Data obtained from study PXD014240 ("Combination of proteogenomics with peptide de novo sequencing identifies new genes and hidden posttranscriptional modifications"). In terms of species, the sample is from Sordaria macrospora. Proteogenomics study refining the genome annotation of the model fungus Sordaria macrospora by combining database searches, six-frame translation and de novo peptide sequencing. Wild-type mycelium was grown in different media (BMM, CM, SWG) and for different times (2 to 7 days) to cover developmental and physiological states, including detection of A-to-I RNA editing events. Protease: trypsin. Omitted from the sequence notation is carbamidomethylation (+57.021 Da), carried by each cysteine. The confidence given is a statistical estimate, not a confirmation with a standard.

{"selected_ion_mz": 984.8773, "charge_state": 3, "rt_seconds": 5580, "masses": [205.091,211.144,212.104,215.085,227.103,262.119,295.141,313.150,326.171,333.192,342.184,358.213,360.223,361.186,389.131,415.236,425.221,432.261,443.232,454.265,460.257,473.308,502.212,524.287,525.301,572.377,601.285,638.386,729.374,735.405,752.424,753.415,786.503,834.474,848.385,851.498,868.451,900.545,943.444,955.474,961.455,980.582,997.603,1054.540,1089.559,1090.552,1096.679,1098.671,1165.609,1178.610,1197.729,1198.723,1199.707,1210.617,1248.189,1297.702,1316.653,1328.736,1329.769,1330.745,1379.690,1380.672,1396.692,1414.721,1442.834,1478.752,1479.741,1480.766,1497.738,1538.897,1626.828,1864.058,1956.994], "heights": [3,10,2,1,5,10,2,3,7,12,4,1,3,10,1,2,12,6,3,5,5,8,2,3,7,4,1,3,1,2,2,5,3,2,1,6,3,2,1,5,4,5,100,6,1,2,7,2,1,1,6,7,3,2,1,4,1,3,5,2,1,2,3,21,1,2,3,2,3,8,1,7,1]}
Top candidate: GFGVVSDGELKPEVPLMTVPNTLVLNVK
ID confidence: 99%
Chemical formula: C134H222N32O40S | Precursor error: +2.0 ppm | Explained intensity: 75% | Bond coverage: 16 of 27 | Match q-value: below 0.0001 | Protein match: SET domain-containing protein (SMACR_06551, A0A8S8ZS57) | Protein positions: 34-61 | Precursor neutral mass: 2951.610 Da | Order taken from the database: G1-G3, S6-E9, P12-V14, P15-L16, T22-L23, N26-K28
Fragment assignments:
* 997.603 = y9
* 1414.721 = b14
* 333.192 = a4
* 262.119 = b3
* 361.186 = b4
* 211.144 = internal PL
* 1538.897 = y14
* 473.308 = y4
* 1096.679 = y10
* 1198.723 = y11 13C
* 525.301 = internal PNTLV
* 326.171 = internal PEV
* 1864.058 = y17
* 1197.729 = y11
* 432.261 = a5
* 980.582 = y9-17
* 460.257 = b5
* 454.265 = internal KPEV
* 227.103 = internal PE
* 572.377 = y5
* 961.455 = b10
* 342.184 = internal PLM
* 786.503 = y7
* 443.232 = internal PLMT
* 313.150 = internal PNT
* 1396.692 = b14-18
* 638.386 = internal PNTLVL
* 1328.736 = y12
* 360.223 = y3
* 900.545 = y8
* 212.104 = internal PN
* 295.141 = internal PNT-18
* 389.131 = internal SDGE
* 943.444 = b10-18
* 1089.559 = b11
* 848.385 = b9